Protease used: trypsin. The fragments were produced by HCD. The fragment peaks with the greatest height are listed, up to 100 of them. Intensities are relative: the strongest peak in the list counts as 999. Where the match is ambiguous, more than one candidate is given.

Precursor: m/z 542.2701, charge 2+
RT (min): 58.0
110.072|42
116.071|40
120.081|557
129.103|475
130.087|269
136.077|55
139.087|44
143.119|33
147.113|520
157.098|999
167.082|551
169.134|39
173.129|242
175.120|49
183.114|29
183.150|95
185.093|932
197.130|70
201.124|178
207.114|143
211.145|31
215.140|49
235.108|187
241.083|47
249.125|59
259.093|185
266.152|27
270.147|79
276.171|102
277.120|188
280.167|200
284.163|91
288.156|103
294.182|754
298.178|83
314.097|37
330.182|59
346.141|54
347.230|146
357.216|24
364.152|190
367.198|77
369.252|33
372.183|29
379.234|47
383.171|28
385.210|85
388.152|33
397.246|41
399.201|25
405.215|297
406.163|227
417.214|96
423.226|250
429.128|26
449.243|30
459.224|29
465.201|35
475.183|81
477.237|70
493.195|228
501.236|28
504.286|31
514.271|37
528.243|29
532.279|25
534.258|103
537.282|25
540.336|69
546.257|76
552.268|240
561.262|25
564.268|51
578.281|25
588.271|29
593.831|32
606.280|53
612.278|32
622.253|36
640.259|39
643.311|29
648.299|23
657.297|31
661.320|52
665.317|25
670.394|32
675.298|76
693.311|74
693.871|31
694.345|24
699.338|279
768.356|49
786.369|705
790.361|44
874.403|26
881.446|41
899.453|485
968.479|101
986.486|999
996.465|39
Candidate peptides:
1. PSLSFEEFK: 0.99
Mass error: -2.6 ppm | Explained intensity: 83% | Bond coverage: 8 of 8 | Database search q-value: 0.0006 | Stretches of unproven order: none
Identified fragments: 157.098 [a2]; 986.486 [y8]; 185.093 [b2]; 294.182 [y2]; 786.369 [y6]; 120.081 [imm. F]; 167.082 [b2-H2O]; 147.113 [y1]; 899.453 [y7]; 129.103 [y1-H2O]; 405.215 [y3-H2O]; 699.338 [y5]; 130.087 [y1-NH3]; 423.226 [y3]; 173.129 [internal SL-CO]; 552.268 [y4]; 493.195 [internal SFEE]; 406.163 [internal FEE]; 280.167 [b3-H2O]; 364.152 [internal SFE]; 277.120 [internal FE]; 235.108 [internal SF]; 259.093 [internal EE]; 201.124 [internal SL]; 207.114 [internal SF-CO]; 534.258 [y4-H2O]; 288.156 [internal SLS]; 276.171 [y2-H2O]; 968.479 [y8-H2O]; 385.210 [b4]; 298.178 [b3]; 270.147 [internal SLS-H2O]; 367.198 [b4-H2O]; 477.237 [internal LSFE]; 249.125 [internal FE-CO]; 346.141 [internal SFE-H2O]; 661.320 [b6]; 768.356 [y6-H2O]; 241.083 [internal EE-H2O]; 790.361 [b7]; 881.446 [y7-H2O]; 514.271 [b5-H2O]; 388.152 [internal FEE-H2O]; 504.286 [a5]; 183.114 [internal SL-H2O]; 643.311 [b6-H2O]; 532.279 [b5]; 357.216 [a4]